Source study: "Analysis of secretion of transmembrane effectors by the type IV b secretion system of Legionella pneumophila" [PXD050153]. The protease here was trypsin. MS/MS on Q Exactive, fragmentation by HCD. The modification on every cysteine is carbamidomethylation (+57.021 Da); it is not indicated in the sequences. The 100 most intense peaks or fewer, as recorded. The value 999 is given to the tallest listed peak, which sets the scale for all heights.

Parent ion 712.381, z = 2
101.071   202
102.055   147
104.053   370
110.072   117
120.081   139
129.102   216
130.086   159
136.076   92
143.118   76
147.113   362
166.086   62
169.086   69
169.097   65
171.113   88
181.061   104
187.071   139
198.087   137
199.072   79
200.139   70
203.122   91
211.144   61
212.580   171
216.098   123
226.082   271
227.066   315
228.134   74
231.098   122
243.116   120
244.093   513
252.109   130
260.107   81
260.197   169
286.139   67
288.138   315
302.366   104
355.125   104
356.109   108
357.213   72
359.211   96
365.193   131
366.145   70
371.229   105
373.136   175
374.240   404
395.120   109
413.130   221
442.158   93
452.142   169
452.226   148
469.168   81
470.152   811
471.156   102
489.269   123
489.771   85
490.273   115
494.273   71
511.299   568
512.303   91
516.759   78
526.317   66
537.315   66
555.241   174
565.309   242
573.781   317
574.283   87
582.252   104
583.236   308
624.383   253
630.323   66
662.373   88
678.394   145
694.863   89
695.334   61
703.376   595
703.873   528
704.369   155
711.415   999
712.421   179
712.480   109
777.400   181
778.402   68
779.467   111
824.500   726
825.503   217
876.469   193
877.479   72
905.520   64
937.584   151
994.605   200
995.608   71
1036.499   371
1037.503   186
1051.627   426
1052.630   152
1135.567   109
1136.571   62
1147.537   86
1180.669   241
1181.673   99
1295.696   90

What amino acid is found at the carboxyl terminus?
That is lysine (K).

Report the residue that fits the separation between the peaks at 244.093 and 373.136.
Taking the difference yields 129.043, in agreement with glutamate (E), residue mass 129.043.

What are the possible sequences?
QDEGGLLSLHNIK
ID confidence: 0.99

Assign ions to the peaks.
y_1 147.113 | y_2 260.197 | y_3 374.240 | y_4 511.299 | y_5 624.383 | y_7 824.500 | y_8 937.584 | y_9 994.605 | y_10 1051.627 | y_10^2+ 526.317 | y_11 1180.669 | y_12 1295.696 | b_2 244.093 | b_3 373.136 | y_1-H2O 129.102 | y_1-NH3 130.086 | y_3-NH3 357.213 | y_4-NH3 494.273 | b_2-H2O 226.082 | b_2-NH3 227.066 | b_3-H2O 355.125 | b_3-NH3 356.109 | b_4-NH3 413.130 | b_5-H2O 469.168 | b_5-NH3 470.152 | b_6-H2O 582.252 | b_6-NH3 583.236 | b_7-H2O 695.334 | b_10-H2O^2+ 516.759 | b_11-NH3 1147.537 | b_11-H2O^2+ 573.781 | b_12-H2O^2+ 630.323 | a_1 101.071 | a_2 216.098 | precursor-H2O^2+ 703.376 | internal-GL-CO 143.118 | internal-GL 171.113 | internal-EG 187.071 | internal-NI-CO 200.139 | internal-NI 228.134 | internal-HN 252.109 | internal-LHN 365.193 | internal-GLLS 371.229 | internal-SLHN 452.226 | Imm-E 102.055 | Imm-H 110.072 | b_5-NH3 M+1 471.156 | y_4 M+1 512.303 | b_11-H2O^2+ M+1 574.283 | precursor-H2O^2+ M+1 703.873 | precursor-H2O^2+ M+2 704.369 | y_7 M+1 825.503 | y_9 M+1 995.608 | y_10 M+1 1052.630 | y_11 M+1 1181.673

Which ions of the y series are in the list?
y1, y2, y3, y4, y5, y7, y8, y9, y10, y11 and y12.

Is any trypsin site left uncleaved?
None were missed.

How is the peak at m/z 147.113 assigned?
The identity of the m/z 147.113 peak is y_1: the last residue (K), charge 1+.

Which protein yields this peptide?
Outer membrane protein assembly factor BamA (yaeT, A0A378K4Y5), residues 393 to 405 (other genes whose proteins hold it: 3).